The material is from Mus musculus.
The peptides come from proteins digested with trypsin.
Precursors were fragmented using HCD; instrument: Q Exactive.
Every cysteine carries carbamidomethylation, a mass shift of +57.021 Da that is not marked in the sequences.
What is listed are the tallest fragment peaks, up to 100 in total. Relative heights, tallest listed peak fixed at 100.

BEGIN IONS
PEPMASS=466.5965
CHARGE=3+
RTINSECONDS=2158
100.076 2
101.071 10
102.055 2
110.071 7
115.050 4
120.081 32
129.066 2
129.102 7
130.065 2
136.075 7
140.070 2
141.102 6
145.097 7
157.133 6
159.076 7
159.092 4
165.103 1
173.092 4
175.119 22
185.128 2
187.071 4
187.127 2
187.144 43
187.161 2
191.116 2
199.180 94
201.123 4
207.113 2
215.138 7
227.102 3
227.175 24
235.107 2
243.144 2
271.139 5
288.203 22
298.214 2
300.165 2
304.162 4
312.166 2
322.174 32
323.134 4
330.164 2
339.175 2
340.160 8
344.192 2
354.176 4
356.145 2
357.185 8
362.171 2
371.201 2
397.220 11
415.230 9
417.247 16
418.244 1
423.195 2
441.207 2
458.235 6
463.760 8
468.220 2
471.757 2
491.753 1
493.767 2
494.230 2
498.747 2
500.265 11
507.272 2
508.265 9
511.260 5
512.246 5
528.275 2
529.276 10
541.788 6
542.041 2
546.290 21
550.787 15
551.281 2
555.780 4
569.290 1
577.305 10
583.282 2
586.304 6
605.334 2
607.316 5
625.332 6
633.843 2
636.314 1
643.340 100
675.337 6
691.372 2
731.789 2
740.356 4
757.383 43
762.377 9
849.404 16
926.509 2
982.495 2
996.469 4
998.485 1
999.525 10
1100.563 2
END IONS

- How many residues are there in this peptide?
  A total of 11 residues.

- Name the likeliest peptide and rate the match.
  LIATK[GG]NPEEIR (confidence 0.99)

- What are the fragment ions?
  E immonium: 102.055
AT-CO internal: 145.097
IA-CO internal: 157.133
AT internal: 173.092
y1: 175.119
IA internal: 185.128
a2: 199.180
PE internal: 227.102
b2: 227.175
y2: 288.203
b3: 298.214
y5^2: 322.174
TK[GG] internal: 344.192
PEE internal: 356.145
K[GG]N internal: 357.185
ATK[GG]-H2O internal: 397.220
ATK[GG] internal: 415.230
y3: 417.247
TK[GG]N internal: 458.235
y7-NH3^2: 491.753
y7^2: 500.265
y4-H2O: 528.275
ATK[GG]N internal: 529.276
y8-H2O^2: 541.788
y4: 546.290
y8^2: 550.787
y9-H2O^2: 577.305
K[GG]NPE internal: 583.282
y9^2: 586.304
y5-H2O: 625.332
y10-H2O^2: 633.843
y5: 643.340
y6-NH3: 740.356
y6: 757.383
y7-NH3: 982.495
y7: 999.525
y8: 1100.563

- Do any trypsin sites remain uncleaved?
  Missed cleavages: none.

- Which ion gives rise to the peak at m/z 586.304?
  The ion y9^2 gives the peak at m/z 586.304; it corresponds to the last 9 residues (ATKNPEEIR), charge 2+.

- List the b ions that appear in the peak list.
  b2 and b3.

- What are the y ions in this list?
  y1, y2, y3, y4, y5, y6, y7, y8 and y9.